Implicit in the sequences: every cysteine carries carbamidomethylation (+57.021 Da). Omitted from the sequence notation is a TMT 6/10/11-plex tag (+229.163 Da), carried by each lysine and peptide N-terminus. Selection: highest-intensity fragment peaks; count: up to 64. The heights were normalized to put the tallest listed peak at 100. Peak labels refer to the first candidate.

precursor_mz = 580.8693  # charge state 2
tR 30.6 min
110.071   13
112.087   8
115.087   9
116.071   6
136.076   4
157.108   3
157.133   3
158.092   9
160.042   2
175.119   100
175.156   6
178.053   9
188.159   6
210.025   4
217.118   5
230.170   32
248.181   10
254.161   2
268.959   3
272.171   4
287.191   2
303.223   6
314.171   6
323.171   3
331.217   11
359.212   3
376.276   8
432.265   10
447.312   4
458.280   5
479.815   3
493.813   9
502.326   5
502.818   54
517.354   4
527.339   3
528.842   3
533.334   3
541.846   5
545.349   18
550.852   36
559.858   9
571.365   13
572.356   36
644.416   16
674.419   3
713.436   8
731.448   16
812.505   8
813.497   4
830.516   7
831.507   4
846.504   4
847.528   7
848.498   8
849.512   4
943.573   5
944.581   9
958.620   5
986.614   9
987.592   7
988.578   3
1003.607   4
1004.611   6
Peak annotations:
y1 +R: 175.119
b1 +T: 331.217
b2 +T: 432.265
b3 +I: 545.349
b4 +V: 644.416
b5 +S: 731.448
b6 +V: 830.516
b7 +R: 986.614
b7^2: 493.813
y1-H2O: 157.108
y1-NH3: 158.092
y7-NH3: 813.497
b3-H2O: 527.339
b5-H2O: 713.436
b6-H2O: 812.505
a1: 303.223
a3: 517.354
a7: 958.620
p-NH3^2: 572.356
Imm-R-NH3: 112.087
intact tag: 230.170
Best candidate: TTIVSVRR (0.99)
Calculated monoisotopic mass: 1159.7240 Da; Precursor error: +0.0 ppm; Explained intensity: 51%; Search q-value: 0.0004; Measured neutral mass: 1159.724 Da

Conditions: The proteins had been digested by trypsin.